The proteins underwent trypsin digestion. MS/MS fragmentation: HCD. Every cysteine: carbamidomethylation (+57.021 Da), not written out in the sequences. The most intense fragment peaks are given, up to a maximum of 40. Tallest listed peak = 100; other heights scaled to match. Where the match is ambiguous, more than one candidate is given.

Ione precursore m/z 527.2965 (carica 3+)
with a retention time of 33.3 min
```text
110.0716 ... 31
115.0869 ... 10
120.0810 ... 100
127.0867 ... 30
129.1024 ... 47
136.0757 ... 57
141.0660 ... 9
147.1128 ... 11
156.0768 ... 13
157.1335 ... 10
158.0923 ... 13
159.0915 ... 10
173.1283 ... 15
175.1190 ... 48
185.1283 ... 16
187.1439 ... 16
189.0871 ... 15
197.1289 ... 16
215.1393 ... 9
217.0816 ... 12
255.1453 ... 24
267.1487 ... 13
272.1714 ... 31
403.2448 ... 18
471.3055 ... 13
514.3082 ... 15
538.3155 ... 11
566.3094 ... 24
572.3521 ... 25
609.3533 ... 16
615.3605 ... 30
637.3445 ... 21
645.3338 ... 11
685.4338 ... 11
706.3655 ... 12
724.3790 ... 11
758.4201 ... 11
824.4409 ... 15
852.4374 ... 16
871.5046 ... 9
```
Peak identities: 175.1190 y1+ +R; 272.1714 y2+ +P; 514.3082 y4+ +AK[Carbamyl]; 615.3605 y5+ +T; 403.2448 b3+ +RVF; 566.3094 b4+ +Y; 637.3445 b5+ +A; 724.3790 b6+ +S; 852.4374 b7+ +Q; 158.0923 y1-NH3+; 255.1453 y2-NH3+; 120.0810 b2-NH3++; 706.3655 b6-H2O+; 538.3155 a4+; 609.3533 a5+; 824.4409 a7+; 187.1439 int(LT-CO); 197.1289 int(LT-H2O); 215.1393 int(LT); 136.0757 imm(Y)
Peptide: RVFYASQLTAK[Carbamyl]PR, 45%; alternatively RVFYASQITAK[Carbamyl]PR, 45%
I/L variants: identical fragment masses.